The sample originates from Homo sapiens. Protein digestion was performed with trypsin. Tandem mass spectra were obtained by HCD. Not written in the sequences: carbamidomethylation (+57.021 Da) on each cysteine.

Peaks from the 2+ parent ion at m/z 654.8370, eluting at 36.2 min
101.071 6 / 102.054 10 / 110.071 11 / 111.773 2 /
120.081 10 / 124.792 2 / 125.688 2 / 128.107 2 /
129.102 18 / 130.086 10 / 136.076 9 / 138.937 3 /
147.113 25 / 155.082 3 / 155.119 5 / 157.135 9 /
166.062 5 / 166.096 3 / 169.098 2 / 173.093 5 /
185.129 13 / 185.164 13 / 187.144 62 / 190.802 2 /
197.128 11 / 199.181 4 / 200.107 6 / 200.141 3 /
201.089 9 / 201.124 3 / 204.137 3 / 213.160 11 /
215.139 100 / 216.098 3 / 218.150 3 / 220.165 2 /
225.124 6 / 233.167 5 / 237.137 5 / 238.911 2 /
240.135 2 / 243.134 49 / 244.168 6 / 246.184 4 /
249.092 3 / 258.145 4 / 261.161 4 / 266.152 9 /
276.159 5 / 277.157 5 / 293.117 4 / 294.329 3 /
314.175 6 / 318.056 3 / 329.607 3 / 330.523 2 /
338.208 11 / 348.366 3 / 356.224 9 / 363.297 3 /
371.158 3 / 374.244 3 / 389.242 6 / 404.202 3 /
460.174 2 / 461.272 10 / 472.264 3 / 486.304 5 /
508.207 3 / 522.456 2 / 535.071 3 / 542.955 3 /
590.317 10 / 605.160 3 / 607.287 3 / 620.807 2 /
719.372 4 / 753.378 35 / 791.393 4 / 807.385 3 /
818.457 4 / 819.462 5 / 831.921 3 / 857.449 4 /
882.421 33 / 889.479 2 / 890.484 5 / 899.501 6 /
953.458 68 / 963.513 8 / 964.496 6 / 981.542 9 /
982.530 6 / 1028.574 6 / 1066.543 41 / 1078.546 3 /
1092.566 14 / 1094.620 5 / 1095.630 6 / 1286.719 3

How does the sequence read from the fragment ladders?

Converting the precursor at m/z 654.8370 (2+) to neutral mass gives 1307.659 Da.

The y-ion series, read from the C-terminus, with a start of 19.018 (water plus a proton):
y1 147.113: +128.095 = K
y2 246.184: +99.071 = V
y3 374.244: +128.060 = Q
y4 461.272: +87.028 = S
y5 590.317: +129.045 = E
y6 753.378: +163.061 = Y
y7 882.421: +129.043 = E
y8 953.458: +71.037 = A
y9 1066.543: +113.085 = L/I
Delta mass, final y ion to intact peptide (MH+): 242.12 = a mass that would fit E + L/I, or K + N

From these steps alone: [gap 242.12]LAEYESQVK. L is written for L/I.

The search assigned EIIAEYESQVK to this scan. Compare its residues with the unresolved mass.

- EI: calculated 242.127, observed 242.12
Total: 1307.661 Da calculated, 1307.659 Da from the precursor.

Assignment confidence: very strong, 98%
Peak identities:
101.071	imm. Q
102.054	a1
129.102	y1-H2O
130.086	y1-NH3
136.076	imm. Y
147.113	y1
157.135	int IA-CO
173.093	int AE-CO
185.129	int IA
201.089	int AE
215.139	a2
216.098	int SQ
225.124	b2-H2O
243.134	b2
246.184	y2
338.208	b3-H2O
374.244	y3
461.272	y4
508.207	int YESQ
590.317	y5
753.378	y6
882.421	y7
953.458	y8
1066.543	y9